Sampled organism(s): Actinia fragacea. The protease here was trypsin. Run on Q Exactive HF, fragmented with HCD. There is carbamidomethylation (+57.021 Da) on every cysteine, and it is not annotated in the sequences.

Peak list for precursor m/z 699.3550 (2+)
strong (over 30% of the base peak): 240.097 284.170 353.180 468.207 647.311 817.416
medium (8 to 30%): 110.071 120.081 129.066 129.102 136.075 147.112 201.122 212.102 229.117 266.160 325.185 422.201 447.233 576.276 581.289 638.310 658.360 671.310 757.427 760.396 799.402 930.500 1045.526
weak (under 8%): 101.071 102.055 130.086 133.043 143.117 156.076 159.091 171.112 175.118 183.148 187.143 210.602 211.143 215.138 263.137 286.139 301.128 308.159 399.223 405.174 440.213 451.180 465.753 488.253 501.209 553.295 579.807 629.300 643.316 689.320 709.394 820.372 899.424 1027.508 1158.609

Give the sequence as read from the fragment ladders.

The precursor at m/z 699.3550 with charge 2+ has a neutral mass of 1396.695 Da.

In the y series, reading runs from the C-terminus and begins at water plus a proton (19.018):
y1 147.112: +128.094 = K
y2 284.170: +137.058 = H
y3 447.233: +163.063 = Y
y4 576.276: +129.043 = E
y5 647.311: +71.035 = A
y6 760.396: +113.085 = L/I
y7 817.416: +57.020 = G
y8 930.500: +113.084 = L/I
y9 1045.526: +115.026 = D
y10 1158.609: +113.083 = L/I
Delta (MH+ - last y): 239.09 = an unassigned stretch

Reading from the N-terminal end, the b series starts at a proton (1.007):
b 240.097: +239.090 = an unassigned stretch
b 353.180: +113.083 = L/I
b 468.207: +115.027 = D
b 581.289: +113.082 = L/I
b 638.310: +57.021 = G

Partial sequence: (239.090 Da)LDLGLAEYHK. L stands for leucine or isoleucine, which have the same mass.

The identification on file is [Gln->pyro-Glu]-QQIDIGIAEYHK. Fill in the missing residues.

The gap of 239.090 is [Gln->pyro-Glu]-QQ, calculated 239.091.
Calculated mass 1396.699 Da; observed 1396.695 Da.

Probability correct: 99%
Identified fragments: 101.071 Imm-Q, 102.055 Imm-E, 110.071 Imm-H, 129.102 y1-H2O, 130.086 y1-NH3, 136.075 Imm-Y, 143.117 int(IG-CO), 147.112 y1, 171.112 int(IG), 201.122 int(ID-CO), 212.102 a2, 229.117 int(ID), 240.097 b2, 266.160 y2-H2O, 284.170 y2, 286.139 int(DIG), 301.128 int(YH), 325.185 a3, 353.180 b3, 399.223 int(IDIG), 440.213 a4, 447.233 y3, 451.180 b4-NH3, 465.753 y8++, 468.207 b4, 501.209 int(AEYH), 553.295 a5, 576.276 y4, 579.807 y10++, 581.289 b5, 629.300 y5-H2O, 638.310 b6, 647.311 y5, 760.396 y6, 799.402 y7-H2O, 817.416 y7, 930.500 y8, 1027.508 y9-H2O, 1045.526 y9, 1158.609 y10